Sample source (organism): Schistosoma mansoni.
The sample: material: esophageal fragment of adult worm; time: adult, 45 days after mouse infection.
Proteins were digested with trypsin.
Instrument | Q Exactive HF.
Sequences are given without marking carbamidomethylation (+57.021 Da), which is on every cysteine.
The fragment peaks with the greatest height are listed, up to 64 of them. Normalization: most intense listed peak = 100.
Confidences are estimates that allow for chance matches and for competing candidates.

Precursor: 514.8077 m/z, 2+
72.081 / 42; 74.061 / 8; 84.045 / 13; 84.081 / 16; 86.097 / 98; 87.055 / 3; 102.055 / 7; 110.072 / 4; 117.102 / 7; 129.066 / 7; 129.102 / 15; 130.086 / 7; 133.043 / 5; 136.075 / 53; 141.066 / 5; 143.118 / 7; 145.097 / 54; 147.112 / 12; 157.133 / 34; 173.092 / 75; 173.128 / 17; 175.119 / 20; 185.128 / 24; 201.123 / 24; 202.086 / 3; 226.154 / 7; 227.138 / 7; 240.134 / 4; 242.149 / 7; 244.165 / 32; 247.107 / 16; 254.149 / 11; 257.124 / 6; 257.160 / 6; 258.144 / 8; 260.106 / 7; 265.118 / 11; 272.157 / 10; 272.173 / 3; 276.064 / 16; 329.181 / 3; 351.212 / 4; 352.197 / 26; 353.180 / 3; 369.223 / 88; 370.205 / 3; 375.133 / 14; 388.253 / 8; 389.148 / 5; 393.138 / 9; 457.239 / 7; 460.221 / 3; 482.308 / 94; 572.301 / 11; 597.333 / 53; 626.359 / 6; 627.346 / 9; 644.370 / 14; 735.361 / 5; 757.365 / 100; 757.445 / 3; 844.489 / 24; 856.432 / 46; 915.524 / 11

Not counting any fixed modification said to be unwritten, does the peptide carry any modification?
Negative.

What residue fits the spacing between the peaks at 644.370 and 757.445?
Observed difference: 113.075. Matching residue: leucine or isoleucine (L/I). Residue mass: 113.084.

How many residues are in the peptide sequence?
9 residues long.

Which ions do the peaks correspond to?
147.112	y1
388.253	y3
644.370	y5
757.445	y6
844.489	y7
915.524	y8
185.128	b2
272.157	b3
129.102	y1-H2O
130.086	y1-NH3
257.160	y2-H2O
258.144	y2-NH3
627.346	y5-NH3
254.149	b3-H2O
157.133	a2
244.165	a3
329.181	internal-SIQ
370.205	internal-IQQ
457.239	internal-SIQQ
84.045	Imm-Q-NH3
84.081	Imm-K-NH3
86.097	Imm-L/I

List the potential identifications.
  LASIQQIQK [near certain]
Probably co-isolated: TAVCDIPPR [z=2] - b2 173.092, y1 175.119, y2 272.173, y3 369.223, y4 482.308, y5 597.333, y6 757.365, y7 856.432